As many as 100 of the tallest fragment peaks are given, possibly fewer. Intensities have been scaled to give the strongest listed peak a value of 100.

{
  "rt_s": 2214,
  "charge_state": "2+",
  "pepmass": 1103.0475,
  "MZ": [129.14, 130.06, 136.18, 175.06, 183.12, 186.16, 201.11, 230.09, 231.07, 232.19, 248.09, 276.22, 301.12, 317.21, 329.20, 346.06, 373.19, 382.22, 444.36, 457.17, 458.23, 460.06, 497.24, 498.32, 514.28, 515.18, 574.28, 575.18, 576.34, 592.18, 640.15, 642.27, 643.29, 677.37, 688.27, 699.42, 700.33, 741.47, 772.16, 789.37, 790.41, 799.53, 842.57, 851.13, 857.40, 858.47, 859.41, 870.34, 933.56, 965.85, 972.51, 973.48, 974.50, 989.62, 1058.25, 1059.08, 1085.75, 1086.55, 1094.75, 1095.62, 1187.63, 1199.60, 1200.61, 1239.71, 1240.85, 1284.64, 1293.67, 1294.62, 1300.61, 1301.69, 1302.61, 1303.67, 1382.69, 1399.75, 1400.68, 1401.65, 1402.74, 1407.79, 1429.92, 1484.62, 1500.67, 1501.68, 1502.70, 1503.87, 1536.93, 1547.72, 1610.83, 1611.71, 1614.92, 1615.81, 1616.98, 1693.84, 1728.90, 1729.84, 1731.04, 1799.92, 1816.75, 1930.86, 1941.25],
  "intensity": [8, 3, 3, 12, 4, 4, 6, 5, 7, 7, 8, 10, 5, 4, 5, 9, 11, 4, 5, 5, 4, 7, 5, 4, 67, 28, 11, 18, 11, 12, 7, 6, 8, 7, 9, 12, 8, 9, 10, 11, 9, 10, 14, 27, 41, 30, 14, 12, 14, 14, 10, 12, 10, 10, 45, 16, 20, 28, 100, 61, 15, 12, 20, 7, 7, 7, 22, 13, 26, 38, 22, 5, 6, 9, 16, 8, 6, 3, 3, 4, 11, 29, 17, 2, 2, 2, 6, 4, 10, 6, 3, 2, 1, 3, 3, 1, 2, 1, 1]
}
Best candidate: QFNSDITVTNLDGTGKPANGR
Confidence: secure, 99%
Mods: none | Chemical formula: C92H149N29O34 | Precursor error: -0.8 ppm | Explained intensity: 33% | Bonds covered: 15 of 20 | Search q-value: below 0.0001 | Precursor neutral mass: 2204.080 Da | Order not fixed by the main ion series: Q1-F2, N3-S4, G13-T14, P17-A18, N19-G20
What each peak is: 175.06: y1, 346.06: y3, 514.28: y5, 642.27: y6, 699.42: y7, 857.40: y9, 972.51: y10, 1085.75: y11, 1199.60: y12, 1300.61: y13, 1399.75: y14, 1500.67: y15, 1728.90: y17, 965.85: y19++, 276.22: b2, 592.18: b5, 329.20: y3-NH3, 497.24: y5-NH3, 1382.69: y14-NH3, 373.19: b3-NH3, 460.06: b4-NH3, 574.28: b5-H2O, 575.18: b5-NH3, 688.27: b6-NH3, 789.37: b7-NH3, 989.62: b9-NH3, 248.09: a2, 677.37: a6, 515.18: y5 iso1

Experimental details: Digestion protease: trypsin. The instrument in this experiment was Orbitrap Fusion; ions were fragmented by HCD. MS2 resolution: low (0.5 m/z tolerance).